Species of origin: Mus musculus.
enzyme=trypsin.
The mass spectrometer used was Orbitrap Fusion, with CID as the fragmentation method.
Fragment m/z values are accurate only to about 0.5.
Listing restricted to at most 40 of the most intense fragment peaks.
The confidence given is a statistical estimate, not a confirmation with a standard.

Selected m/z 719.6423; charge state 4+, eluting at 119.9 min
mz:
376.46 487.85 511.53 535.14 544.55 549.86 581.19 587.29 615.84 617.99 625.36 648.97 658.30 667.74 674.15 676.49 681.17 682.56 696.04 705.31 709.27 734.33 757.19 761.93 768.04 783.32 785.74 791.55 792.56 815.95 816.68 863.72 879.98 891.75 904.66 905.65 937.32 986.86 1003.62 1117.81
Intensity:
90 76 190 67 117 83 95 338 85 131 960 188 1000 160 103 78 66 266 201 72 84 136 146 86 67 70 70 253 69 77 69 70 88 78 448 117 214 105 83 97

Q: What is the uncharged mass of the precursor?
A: In daltons, 2874.540, from (m/z − 1.00728) × 4.

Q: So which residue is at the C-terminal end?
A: It is arginine (R).

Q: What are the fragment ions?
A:
b12(3+)	511.53
b13(3+)	544.55
b14(3+)	587.29
b9(2+)	617.99
b15(3+)	625.36
b16(3+)	658.30
y6	676.49
b17(3+)	696.04
b18(3+)	734.33
y14(2+)	757.19
b19(3+)	768.04
y7	791.55
y7 M+1	792.56
b13(2+)	815.95
b22(3+)	863.72
b14(2+)	879.98
y8	904.66
y8 M+1	905.65
b15(2+)	937.32
b16(2+)	986.86
y9	1003.62
y10	1117.81

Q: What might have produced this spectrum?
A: [TMT6plex]-RLEGELVAHEPAVQNVLDTAESLR
ID confidence: confident